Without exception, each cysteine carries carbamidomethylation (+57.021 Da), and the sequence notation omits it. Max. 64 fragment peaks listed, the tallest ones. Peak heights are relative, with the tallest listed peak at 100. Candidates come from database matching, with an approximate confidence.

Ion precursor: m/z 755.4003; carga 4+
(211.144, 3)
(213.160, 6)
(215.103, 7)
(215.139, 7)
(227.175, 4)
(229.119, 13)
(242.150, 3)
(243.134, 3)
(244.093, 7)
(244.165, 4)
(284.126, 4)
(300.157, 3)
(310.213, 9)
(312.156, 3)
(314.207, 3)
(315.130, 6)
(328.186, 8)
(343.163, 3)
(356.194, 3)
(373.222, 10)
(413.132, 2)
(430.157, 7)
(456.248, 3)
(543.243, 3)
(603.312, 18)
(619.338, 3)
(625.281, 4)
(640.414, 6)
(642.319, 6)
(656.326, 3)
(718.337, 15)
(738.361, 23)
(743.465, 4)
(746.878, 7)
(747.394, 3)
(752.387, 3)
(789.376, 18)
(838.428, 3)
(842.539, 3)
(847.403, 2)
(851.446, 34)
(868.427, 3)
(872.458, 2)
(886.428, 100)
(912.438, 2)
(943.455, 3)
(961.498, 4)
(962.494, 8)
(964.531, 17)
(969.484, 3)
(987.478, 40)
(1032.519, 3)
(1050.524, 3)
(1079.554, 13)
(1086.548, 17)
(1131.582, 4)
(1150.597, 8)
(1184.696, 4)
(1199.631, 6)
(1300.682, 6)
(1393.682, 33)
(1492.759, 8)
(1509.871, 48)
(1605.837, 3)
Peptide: DLVCHLIIDAQDVLITLVTPADTEPTR (confidence 0.99)
Modified residues: only the fixed ones; Chemical formula: C132H220N34O44S; Precursor error: -0.7 ppm; Explained intensity: 76%; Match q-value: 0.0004; Measured neutral mass: 3017.572 Da
Labelled peaks:
mz,ion
213.160,int LV
215.103,int DV
215.139,int IT
227.175,int LI
229.119,b2
244.093,int QD
284.126,int PAD
300.157,int IDA
314.207,int TLV
315.130,int DAQ
328.186,b3
343.163,int QDV
356.194,y3-NH3
373.222,y3
430.157,int DAQD
456.248,int QDVL
603.312,y5
625.281,b5
718.337,y6
738.361,b6
746.878,b13 2+
789.376,y7
851.446,b7
868.427,y8-H2O
886.428,y8
964.531,b8
987.478,y9
1079.554,b9
1086.548,y10
1150.597,b10
1199.631,y11
1300.682,y12
1393.682,b12
1492.759,b13
1605.837,b14

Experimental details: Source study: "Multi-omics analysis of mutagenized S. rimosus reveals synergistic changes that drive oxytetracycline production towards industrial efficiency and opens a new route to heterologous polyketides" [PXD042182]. This sample is of Streptomyces rimosus subsp. rimosus origin. Experimental condition: material: cells. Protein digestion was performed with trypsin. Instrument for these spectra: Q Exactive HF. Charge deconvolution was applied to those fragments whose charge was readable.